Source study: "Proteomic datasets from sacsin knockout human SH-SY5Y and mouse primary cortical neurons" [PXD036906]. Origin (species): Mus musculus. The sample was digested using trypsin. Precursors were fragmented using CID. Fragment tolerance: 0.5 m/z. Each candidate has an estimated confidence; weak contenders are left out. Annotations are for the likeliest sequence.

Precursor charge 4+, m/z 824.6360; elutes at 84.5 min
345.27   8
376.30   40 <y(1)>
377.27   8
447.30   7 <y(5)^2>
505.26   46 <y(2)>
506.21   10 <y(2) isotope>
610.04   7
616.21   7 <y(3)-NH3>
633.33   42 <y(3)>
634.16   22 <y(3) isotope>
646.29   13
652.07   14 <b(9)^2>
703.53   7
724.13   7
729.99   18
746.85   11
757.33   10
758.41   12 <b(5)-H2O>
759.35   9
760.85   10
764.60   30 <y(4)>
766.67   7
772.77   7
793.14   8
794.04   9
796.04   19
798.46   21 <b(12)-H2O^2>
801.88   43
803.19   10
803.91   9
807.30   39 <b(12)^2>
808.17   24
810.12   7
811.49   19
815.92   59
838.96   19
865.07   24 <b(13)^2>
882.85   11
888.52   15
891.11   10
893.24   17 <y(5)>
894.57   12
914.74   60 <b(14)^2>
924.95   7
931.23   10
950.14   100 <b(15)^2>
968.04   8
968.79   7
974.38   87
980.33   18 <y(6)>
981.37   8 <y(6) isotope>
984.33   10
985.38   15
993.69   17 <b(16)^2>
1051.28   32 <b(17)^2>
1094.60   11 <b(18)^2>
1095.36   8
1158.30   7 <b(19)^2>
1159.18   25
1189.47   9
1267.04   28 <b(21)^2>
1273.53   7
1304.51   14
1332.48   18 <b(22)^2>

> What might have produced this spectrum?
(tmt)-FVENGC(cam)HDNPTLDVASDSQSEMQEK(tmt), probability 0.99

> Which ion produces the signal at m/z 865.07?
That's b(13)^2 at m/z 865.07, in other words the first 13 residues (FVENGCHDNPTLD), charge 2+.

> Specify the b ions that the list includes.
b9, b12, b13, b14, b15, b16, b17, b18, b19, b21 and b22.

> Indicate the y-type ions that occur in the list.
y1, y2, y3, y4, y5 and y6.